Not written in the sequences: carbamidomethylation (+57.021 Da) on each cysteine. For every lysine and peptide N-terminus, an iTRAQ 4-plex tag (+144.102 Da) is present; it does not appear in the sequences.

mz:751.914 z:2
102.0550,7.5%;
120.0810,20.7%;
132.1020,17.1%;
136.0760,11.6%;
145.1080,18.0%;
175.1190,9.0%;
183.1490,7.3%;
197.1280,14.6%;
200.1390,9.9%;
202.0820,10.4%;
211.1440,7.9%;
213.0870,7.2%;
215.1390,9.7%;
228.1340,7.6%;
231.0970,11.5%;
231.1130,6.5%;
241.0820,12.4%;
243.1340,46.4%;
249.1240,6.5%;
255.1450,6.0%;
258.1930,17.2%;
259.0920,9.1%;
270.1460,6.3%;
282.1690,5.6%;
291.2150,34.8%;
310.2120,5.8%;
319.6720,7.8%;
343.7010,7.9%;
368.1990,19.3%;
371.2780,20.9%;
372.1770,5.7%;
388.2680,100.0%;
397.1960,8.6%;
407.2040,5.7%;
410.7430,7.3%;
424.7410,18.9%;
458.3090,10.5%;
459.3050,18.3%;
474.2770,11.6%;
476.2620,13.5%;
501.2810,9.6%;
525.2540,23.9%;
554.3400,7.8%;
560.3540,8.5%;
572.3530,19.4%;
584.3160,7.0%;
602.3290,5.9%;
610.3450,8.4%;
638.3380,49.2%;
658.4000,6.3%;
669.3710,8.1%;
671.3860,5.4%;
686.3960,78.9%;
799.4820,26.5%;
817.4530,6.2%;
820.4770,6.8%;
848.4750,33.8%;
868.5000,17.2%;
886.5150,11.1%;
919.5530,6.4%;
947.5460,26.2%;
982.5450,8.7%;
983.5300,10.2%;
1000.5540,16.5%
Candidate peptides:
1. IISNNLSNIEEL 99%
Mods: only the fixed ones | Theoretical neutral mass: 1501.8110 Da | Protein: Pyruvate dehydrogenase E1 component subunit alpha, testis-specific form, mitochondrial (Pdha2, P35487) | Position in protein: 325-336 | Organism: Mus musculus | Observed mass: 1501.813 Da | Order taken from the database: I9-E11
Annotated peaks:
686.3960 b5
243.1340 y2-H2O
799.4820 b6
371.2780 b2
572.3530 b4
145.1080 intact tag
868.5000 b7-H2O
258.1930 b1
132.1020 y1
1000.5540 b8
886.5150 b7
458.3090 b3
983.5300 b8-NH3
982.5450 b8-H2O
669.3710 b5-NH3
554.3400 b4-H2O
102.0550 immonium E
658.4000 a5
372.1770 y3-H2O

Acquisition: Sample: Mus musculus. Sample conditions: material: sperm; itraq mix: Cmtm4 knockout and wild type. The digest was prepared with trypsin. These spectra were measured on Q Exactive.